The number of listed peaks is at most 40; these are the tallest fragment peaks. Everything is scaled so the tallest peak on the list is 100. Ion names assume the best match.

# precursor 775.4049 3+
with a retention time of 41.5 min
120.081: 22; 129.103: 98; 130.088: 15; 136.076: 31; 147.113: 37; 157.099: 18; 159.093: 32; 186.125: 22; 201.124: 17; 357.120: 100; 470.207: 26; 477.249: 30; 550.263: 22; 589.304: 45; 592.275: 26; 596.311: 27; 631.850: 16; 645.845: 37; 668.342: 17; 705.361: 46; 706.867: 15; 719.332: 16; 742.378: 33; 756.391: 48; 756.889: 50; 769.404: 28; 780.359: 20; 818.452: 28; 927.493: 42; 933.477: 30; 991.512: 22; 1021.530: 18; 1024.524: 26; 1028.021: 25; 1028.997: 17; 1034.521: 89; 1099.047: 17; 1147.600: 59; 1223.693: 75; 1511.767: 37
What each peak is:
mz,ion
147.113,y1
1034.521,y9
1147.600,y10
186.125,b2
589.304,b11^2
645.845,b12^2
129.103,y1-H2O
130.088,y1-NH3
201.124,y2-NH3
769.404,parent-H2O^3
Sequence: KGGDHTLPQDKINDLLVDM[+15.9949]AK
Posterior probability: 60%
Neutral mass: 2323.193 Da

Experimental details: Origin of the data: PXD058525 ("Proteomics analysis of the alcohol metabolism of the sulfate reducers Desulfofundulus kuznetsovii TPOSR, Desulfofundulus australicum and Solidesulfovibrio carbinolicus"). Proteolytic enzyme: trypsin. The mass spectrometer used was Orbitrap Exploris 480, with HCD as the fragmentation method.